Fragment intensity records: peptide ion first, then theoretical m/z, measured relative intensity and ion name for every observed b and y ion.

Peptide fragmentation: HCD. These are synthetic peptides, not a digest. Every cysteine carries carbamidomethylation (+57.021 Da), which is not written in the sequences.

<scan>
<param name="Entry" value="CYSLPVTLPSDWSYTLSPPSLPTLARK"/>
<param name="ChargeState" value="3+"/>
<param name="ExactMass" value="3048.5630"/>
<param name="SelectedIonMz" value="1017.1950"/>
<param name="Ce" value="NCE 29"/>
<mz_values>147.113 303.214 324.101 374.251 411.133 491.806 524.217 540.332 583.848 685.436 720.339 798.520 815.962 821.386 909.001 934.470 982.604 1010.031 1058.557 1079.657 1115.099 1165.623 1166.689 1233.582 1263.684 1279.773 1363.742 1380.821 1543.884 1630.916 1816.996</mz_values>
<intensity_values>3 3 60 5 100 2 6 28 4 27 2 3 2 3 3 3 16 2 28 94 7 6 41 3 52 11 4 12 4 5 3</intensity_values>
<assignment>"y1" "y2" "b2" "y3" "b3" "y9^2" "b4" "y10^2" "y11^2" "y6" "b6" "y7" "y15^2" "b7" "y16^2" "b8" "y9" "y18^2" "y19^2" "y10" "y20^2" "y21^2" "y11" "b11" "y23^2" "y12" "y25^2" "y13" "y14" "y15" "y16"</assignment>
</scan>

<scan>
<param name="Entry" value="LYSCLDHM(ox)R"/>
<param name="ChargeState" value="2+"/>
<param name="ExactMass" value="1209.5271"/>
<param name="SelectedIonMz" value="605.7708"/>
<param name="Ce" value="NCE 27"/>
<mz_values>175.119 277.155 322.154 364.187 424.181 459.213 467.697 524.217 549.229 637.301 687.324 752.328 847.355 889.387 934.387 1036.423 1097.450</mz_values>
<intensity_values>7 39 9 10 15 27 93 4 67 2 21 4 23 6 100 1 8</intensity_values>
<assignment>"y1" "b2" "y2" "b3" "y6^2" "y3" "y7^2" "b4" "y8^2" "b5" "y5" "b6" "y6" "b7" "y7" "b8" "y8"</assignment>
</scan>

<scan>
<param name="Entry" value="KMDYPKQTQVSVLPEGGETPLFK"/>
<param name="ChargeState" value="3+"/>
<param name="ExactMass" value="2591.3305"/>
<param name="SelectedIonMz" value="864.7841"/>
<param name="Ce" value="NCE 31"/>
<mz_values>147.113 260.143 294.181 375.170 504.318 537.777 538.233 560.776 594.319 605.366 610.311 653.827 703.361 734.408 759.903 763.381 791.430 848.451 891.439 977.494 1074.547 1120.546 1187.631 1219.614 1306.646 1373.731 1405.714 1518.798</mz_values>
<intensity_values>10 3 12 11 35 40 17 4 5 10 4 14 11 4 5 6 4 25 4 14 100 4 14 3 3 6 6 9</intensity_values>
<assignment>"y1" "b2" "y2" "b3" "y4" "y10^2" "b4" "b9^2" "y11^2" "y5" "b10^2" "b11^2" "b12^2" "y6" "b13^2" "b6" "y7" "y8" "b7" "y9" "y10" "b9" "y11" "b10" "b11" "y13" "b12" "b13"</assignment>
</scan>

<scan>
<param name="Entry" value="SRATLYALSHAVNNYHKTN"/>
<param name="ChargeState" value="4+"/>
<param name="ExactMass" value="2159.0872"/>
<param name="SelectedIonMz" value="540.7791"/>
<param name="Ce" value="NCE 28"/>
<mz_values>133.061 250.135 331.666 346.690 362.203 382.208 388.688 399.863 416.225 428.874 438.751 466.569 482.267 490.248 495.244 499.262 500.264 529.309 530.762 544.602 550.796 586.315 599.292 635.849 642.808 643.003 662.326 676.685 692.373 692.870 699.350 734.868 749.892 763.410 776.369 816.400 831.423 876.494 963.526</mz_values>
<intensity_values>60 5 10 7 11 18 6 16 14 31 6 18 13 8 12 41 11 100 34 11 10 15 49 18 62 13 11 12 33 27 32 36 61 55 7 9 7 17 17</intensity_values>
<assignment>"y1" "y4^2" "y5^2" "b6^2" "y3" "b7^2" "y6^2" "y10^3" "b4" "y11^3" "b8^2" "y12^3" "b9^2" "y13^3" "y8^2" "y4" "b14^3" "b5" "y9^2" "y14^3" "b10^2" "b11^2" "y10^2" "b12^2" "y11^2" "b17^3" "y5" "b18^3" "b6" "b13^2" "y12^2" "y13^2" "b14^2" "b7" "y6" "y14^2" "b15^2" "b8" "b9"</assignment>
</scan>

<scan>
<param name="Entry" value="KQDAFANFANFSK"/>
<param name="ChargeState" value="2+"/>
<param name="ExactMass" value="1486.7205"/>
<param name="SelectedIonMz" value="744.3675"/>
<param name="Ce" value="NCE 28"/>
<mz_values>147.113 234.145 257.161 372.188 381.213 388.190 443.225 461.725 495.256 497.243 523.259 554.265 566.293 590.293 627.799 661.330 671.315 680.320 713.362 775.373 827.405 898.442 922.442 993.479 1045.510 1107.522 1116.547 1231.574 1254.590 1341.622 1359.633</mz_values>
<intensity_values>32 79 33 46 54 4 29 13 56 9 2 9 46 35 19 30 39 22 41 24 57 93 20 24 72 31 52 100 16 10 35</intensity_values>
<assignment>"y1" "y2" "b2" "b3" "y3" "b7^2" "b4" "b8^2" "y4" "b9^2" "y9^2" "b10^2" "y5" "b5" "b11^2" "b6" "b12^2" "y12^2" "y6" "b7" "y7" "y8" "b8" "b9" "y9" "b10" "y10" "y11" "b11" "b12" "y12"</assignment>
</scan>

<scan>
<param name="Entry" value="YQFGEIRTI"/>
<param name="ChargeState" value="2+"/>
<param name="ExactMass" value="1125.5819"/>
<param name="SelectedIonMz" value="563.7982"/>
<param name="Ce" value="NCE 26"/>
<mz_values>132.102 233.150 292.129 344.703 389.251 418.237 439.198 447.727 482.267 496.219 498.251 502.335 625.262 631.377 688.399 738.346 835.467 894.447 963.526 995.495</mz_values>
<intensity_values>1 1 54 1 4 1 5 1 3 1 1 9 1 3 29 1 100 1 3 1</intensity_values>
<assignment>"y1" "y2" "b2" "y6^2" "y3" "y7^2" "b3" "b7^2" "y8^2" "b4" "b8^2" "y4" "b5" "y5" "y6" "b6" "y7" "b7" "y8" "b8"</assignment>
</scan>

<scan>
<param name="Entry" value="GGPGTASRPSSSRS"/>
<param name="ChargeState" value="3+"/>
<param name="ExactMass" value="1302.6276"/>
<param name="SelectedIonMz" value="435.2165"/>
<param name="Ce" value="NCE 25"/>
<mz_values>115.050 212.103 269.124 310.654 342.675 370.172 388.704 391.201 432.220 441.209 467.739 518.263 546.773 595.300 620.300 623.810</mz_values>
<intensity_values>5 4 5 1 1 4 1 100 15 1 42 48 94 27 4 1</intensity_values>
<assignment>"b2" "b3" "b4" "y6^2" "b8^2" "b5" "y7^2" "b9^2" "y8^2" "b6" "y9^2" "y10^2" "y11^2" "y12^2" "y6" "y13^2"</assignment>
</scan>

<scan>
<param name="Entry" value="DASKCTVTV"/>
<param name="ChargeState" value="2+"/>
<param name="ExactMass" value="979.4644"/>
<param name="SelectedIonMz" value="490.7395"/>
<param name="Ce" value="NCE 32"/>
<mz_values>118.086 187.071 219.134 274.103 281.618 318.202 332.142 381.676 402.198 432.200 562.229 579.281 663.277 707.376 762.345 794.408 863.393</mz_values>
<intensity_values>29 20 100 3 1 1 3 1 4 14 10 1 29 2 17 7 3</intensity_values>
<assignment>"y1" "b2" "y2" "b3" "b5^2" "y3" "b6^2" "b7^2" "b4" "b8^2" "b5" "y5" "b6" "y6" "b7" "y7" "b8"</assignment>
</scan>

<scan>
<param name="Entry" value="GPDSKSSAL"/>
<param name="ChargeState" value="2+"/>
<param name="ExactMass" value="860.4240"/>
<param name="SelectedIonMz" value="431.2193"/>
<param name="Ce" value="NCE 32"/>
<mz_values>132.102 155.081 203.139 270.108 357.140 402.709 485.235 505.298 592.330 707.357 730.337</mz_values>
<intensity_values>100 66 35 23 11 66 16 27 45 99 42</intensity_values>
<assignment>"y1" "b2" "y2" "b3" "b4" "y8^2" "b5" "y5" "y6" "y7" "b8"</assignment>
</scan>

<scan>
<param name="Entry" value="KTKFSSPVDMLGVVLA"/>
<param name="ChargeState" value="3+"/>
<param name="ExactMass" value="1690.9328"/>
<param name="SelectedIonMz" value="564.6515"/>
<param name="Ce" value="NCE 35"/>
<mz_values>203.139 230.150 302.207 358.245 388.719 438.253 495.766 505.313 561.287 592.345 617.829 646.339 679.377 695.874 731.902 745.408 776.430 817.449 875.499 990.525 1121.566 1234.650 1291.672 1390.740</mz_values>
<intensity_values>91 4 4 2 1 2 15 3 23 4 19 100 10 82 3 19 2 1 4 6 4 1 8 3</intensity_values>
<assignment>"y2" "b2" "y3" "b3" "b7^2" "b8^2" "b9^2" "b4" "b10^2" "b5" "b11^2" "b12^2" "b6" "b13^2" "y14^2" "b14^2" "b7" "y8" "b8" "b9" "b10" "b11" "b12" "b13"</assignment>
</scan>